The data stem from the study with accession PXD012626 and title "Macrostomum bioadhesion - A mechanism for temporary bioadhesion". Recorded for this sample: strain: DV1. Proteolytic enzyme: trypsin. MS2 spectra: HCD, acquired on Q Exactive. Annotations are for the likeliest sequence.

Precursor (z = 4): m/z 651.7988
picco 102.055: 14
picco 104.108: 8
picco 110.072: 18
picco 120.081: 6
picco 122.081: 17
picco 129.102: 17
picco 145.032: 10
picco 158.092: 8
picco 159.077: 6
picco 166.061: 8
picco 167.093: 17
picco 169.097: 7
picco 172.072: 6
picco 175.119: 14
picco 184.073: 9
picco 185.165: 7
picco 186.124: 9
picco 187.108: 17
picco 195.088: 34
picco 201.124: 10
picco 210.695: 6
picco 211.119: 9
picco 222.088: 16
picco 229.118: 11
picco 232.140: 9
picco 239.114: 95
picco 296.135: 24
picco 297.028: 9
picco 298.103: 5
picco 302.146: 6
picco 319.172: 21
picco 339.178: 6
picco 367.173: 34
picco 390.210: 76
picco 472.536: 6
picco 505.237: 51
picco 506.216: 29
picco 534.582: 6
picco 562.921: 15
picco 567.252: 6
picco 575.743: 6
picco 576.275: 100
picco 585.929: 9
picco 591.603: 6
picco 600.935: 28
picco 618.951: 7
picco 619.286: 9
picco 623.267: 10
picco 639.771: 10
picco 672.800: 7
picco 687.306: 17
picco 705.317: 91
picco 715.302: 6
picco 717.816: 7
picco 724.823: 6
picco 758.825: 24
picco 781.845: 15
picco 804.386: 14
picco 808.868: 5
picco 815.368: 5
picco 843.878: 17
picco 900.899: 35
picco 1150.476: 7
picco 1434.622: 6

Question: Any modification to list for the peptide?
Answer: No, none.

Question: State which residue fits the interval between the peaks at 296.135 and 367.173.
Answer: The spacing of 71.038 matches alanine (A), whose residue mass is 71.037.

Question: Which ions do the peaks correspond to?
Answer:
ion	m/z
y1 +R	175.119
y2 +G	232.140
y3 +S	319.172
y4 +A	390.210
y5 +D	505.237
y6 +A	576.275
y7 +E	705.317
y8 +V	804.386
b2 +TH	239.114
b3 +G	296.135
b4 +A	367.173
b11++	623.267
b12++ +V	672.800
b14++ +GD	758.825
b14+++	506.216
b15++ +L	815.368
b16++ +G	843.878
b16+++	562.921
b17++ +N	900.899
b17+++	600.935
y1-NH3	158.092
y3-NH3	302.146
y7-H2O	687.306
a2	211.119
a4	339.178
AS internal	159.077
HG-CO internal	167.093
AP internal	169.097
GN internal	172.072
HG internal	195.088
DL-CO internal	201.124
DL internal	229.118
E immonium	102.055
H immonium	110.072

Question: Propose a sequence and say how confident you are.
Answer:
- THGAPDDEERHVGDLGNVEADASGR [0.99]

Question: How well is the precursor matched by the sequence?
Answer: By calculation the m/z is 651.7972, which means an error of +2.5 ppm.

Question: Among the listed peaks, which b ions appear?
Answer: b2, b3, b4, b11, b12, b14, b15, b16 and b17.

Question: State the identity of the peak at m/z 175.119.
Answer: The ion y1 gives the peak at m/z 175.119; it corresponds to the last residue (R), charge 1+.

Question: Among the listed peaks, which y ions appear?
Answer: y1, y2, y3, y4, y5, y6, y7 and y8.